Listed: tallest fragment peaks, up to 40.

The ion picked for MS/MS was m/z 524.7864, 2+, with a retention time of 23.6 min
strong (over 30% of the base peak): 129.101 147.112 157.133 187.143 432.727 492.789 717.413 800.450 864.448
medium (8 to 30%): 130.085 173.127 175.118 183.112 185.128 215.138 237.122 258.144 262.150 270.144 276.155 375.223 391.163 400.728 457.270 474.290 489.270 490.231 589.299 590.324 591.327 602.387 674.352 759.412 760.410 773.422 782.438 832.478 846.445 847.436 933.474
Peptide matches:
  AIM(+15.99)DKVVEK (very high, 99%)
Mass error: -4.9 ppm
Explained intensity: 72%
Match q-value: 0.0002
Assigned peaks:
147.112 → y1
276.155 → y2
375.223 → y3
474.290 → y4
602.387 → y5
717.413 → y6
864.448 → y7
432.727 → y7++
489.270 → y8++
185.128 → b2
674.352 → b6
773.422 → b7
129.101 → y1-H2O
130.085 → y1-NH3
258.144 → y2-H2O
800.450 → y7-CH4SO
846.445 → y7-H2O
400.728 → y7-CH4SO++
457.270 → y8-CH4SO++
157.133 → a2
492.789 → precursor-CH4SO++
391.163 → internal M(+15.99)DK
490.231 → internal M(+15.99)DKV

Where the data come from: The sample derives from Flavobacterium johnsoniae UW101. Sample conditions: strain: UW101; material: soluble fraction; extract: SDS-PAGE gel bands, trypsin digest. Digestion was done with trypsin. Recorded on Orbitrap Fusion Lumos.